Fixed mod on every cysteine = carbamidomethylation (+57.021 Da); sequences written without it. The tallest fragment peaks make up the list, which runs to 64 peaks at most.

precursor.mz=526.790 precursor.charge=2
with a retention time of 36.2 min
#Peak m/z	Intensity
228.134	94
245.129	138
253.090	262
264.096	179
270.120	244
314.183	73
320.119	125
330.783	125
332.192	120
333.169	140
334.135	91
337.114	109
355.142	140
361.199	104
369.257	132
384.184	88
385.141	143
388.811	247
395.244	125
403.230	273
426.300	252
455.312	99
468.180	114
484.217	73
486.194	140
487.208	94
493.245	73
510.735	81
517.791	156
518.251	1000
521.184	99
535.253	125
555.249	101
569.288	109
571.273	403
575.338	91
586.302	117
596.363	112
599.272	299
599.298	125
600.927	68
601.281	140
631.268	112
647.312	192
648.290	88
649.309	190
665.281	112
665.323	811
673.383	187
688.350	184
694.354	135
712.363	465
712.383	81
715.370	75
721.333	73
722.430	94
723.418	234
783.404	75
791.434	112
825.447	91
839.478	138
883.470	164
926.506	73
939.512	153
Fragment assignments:
270.120: y2+
486.194: y4+
712.363: y6+
825.447: y7+
228.134: b3+
253.090: y2-NH3+
468.180: y4-H2O+
694.354: y6-H2O+
Potential peptides:
1. GIGILITDHN	0.99
Modified residues: none
Elemental formula: C46H77N13O15
Calculated monoisotopic mass: 1051.5662 Da
Share of listed intensity explained: 15%
Bond coverage: 4 of 9
From protein: Lipopolysaccharide export system ATP-binding protein LptB (CCNA_03714, A0A0H3CCX7)
Residues: 193-202
Species: Caulobacter vibrioides
Observed mass: 1051.565 Da

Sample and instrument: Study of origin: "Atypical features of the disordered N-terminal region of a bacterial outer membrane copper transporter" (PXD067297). Derived from Caulobacter vibrioides NA1000. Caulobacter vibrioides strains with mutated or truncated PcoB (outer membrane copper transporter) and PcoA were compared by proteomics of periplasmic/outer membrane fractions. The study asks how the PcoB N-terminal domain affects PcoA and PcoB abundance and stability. Sample details: strain: NA1000; medium: PYE. For digestion, trypsin was used. Instrument for these spectra: timsTOF Pro.